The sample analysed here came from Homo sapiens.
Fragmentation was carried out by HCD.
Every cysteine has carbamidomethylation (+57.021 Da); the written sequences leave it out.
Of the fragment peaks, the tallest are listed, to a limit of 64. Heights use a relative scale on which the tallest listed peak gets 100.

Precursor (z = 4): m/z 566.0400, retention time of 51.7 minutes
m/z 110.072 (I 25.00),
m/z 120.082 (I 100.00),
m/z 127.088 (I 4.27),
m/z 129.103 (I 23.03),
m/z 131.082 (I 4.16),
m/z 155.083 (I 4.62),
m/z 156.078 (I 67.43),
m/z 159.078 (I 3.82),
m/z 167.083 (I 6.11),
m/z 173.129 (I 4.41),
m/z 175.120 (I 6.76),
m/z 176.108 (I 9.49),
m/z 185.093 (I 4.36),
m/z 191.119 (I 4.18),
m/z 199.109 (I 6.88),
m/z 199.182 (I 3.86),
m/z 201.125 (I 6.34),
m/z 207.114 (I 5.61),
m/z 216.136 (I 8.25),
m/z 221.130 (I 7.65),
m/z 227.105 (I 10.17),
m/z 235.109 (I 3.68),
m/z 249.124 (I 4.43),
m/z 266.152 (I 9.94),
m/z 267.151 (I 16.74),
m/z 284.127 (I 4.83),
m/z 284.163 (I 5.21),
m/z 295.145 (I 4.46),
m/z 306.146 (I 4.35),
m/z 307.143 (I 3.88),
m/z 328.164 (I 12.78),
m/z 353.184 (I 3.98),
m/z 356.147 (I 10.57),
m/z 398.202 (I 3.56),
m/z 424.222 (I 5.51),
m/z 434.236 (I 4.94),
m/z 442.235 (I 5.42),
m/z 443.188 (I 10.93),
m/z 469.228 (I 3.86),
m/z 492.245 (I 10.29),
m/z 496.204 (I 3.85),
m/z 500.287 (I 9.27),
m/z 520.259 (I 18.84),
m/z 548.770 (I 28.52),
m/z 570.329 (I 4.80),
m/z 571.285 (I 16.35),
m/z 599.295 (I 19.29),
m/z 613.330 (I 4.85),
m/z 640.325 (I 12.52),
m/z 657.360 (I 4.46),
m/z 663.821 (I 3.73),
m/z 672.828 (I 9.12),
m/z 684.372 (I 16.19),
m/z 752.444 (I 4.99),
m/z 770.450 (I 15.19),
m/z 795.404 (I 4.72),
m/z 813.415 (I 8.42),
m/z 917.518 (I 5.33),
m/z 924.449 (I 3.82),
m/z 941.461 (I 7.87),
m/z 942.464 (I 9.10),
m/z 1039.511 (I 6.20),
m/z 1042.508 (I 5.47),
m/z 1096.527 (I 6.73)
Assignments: 156.078 = y1+ | 328.164 = y3+ | 443.188 = y4+ | 571.285 = y5+ | 684.372 = y6+ | 813.415 = y7+ | 942.464 = y8+ | 1039.511 = y9+ | 520.259 = y9++ | 1096.527 = y10+ | 548.770 = y10++ | 599.295 = y11++ | 672.828 = y12++ | 201.125 = b2+ | 770.450 = b8+ | 917.518 = b9+ | 795.404 = y7-H2O+ | 398.202 = y7-H2O++ | 924.449 = y8-H2O+ | 663.821 = y12-H2O++ | 173.129 = a2+ | 127.088 = internal GP-CO | 131.082 = internal SA-CO | 155.083 = internal GP | 159.078 = internal SA | 167.083 = internal PS-H2O | 185.093 = internal PS | 199.109 = internal PE-CO | 216.136 = internal SK | 221.130 = internal FT-CO | 227.105 = internal PE | 249.124 = internal FT | 266.152 = internal PSV-H2O | 267.151 = internal FF-CO | 284.127 = internal GPE | 284.163 = internal PSV | 295.145 = internal FF | 306.146 = internal SAF | 356.147 = internal PEE | 442.235 = internal PSVSA | 110.072 = Imm-H | 120.082 = Imm-F
Rank 1: ISKPSVSAFFTGPEELKDTAH
Conf.: 0.90
Mods: none
Chemical formula: C102H157N25O33
Share of listed intensity explained: 78%
Protein match: Kelch repeat and BTB domain-containing protein 7 (KBTBD7, Q8WVZ9)
Location: 25-45
Protein's organism: Homo sapiens
Residues whose order the peaks leave open: I1-S2, K3-A8, T19-A20